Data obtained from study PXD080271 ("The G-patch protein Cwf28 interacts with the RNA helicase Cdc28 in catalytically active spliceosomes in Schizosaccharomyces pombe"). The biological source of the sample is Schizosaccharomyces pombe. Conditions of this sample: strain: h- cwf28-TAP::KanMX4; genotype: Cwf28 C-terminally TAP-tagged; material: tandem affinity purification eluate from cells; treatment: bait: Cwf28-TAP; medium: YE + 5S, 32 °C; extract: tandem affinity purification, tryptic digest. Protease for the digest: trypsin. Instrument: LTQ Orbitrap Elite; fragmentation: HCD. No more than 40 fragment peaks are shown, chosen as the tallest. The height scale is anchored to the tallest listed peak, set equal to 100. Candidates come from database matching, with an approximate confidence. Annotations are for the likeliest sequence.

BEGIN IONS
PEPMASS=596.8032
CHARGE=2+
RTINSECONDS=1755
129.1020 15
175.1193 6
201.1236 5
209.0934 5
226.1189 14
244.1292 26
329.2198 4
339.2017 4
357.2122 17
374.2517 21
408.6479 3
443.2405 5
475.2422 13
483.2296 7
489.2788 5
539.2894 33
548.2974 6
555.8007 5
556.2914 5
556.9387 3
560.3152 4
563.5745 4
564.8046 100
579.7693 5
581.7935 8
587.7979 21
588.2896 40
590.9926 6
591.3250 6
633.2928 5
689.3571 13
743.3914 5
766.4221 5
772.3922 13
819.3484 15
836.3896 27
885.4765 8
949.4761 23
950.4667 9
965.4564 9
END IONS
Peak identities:
564.8046	precursor-CH4SO^2
588.2896	precursor-NH3^2
539.2894	y9^2
836.3896	y7
244.1292	b2
949.4761	y8
374.2517	y3
587.7979	precursor-H2O^2
357.2122	b3
819.3484	b7
226.1189	b2-H2O
475.2422	y8^2
772.3922	y7-CH4SO
689.3571	y6
885.4765	y8-CH4SO
175.1193	y1
489.2788	y4
633.2928	b5
443.2405	y8-CH4SO^2
560.3152	y5
339.2017	b3-H2O
329.2198	a3
Matches:
1. DKIM(ox)EADKAR (99%)
Modified residues: oxidation on M4 | Chemical formula: C48H85N15O18S | Error: +0.1 ppm | Explained intensity: 79% | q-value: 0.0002 | Source protein: Pre-mRNA-splicing factor ATP-dependent RNA helicase-like protein cdc28 (cdc28, Q10752) | Residues: 878-887 | Precursor neutral mass: 1191.592 Da | Residues whose order the peaks leave open: K8-A9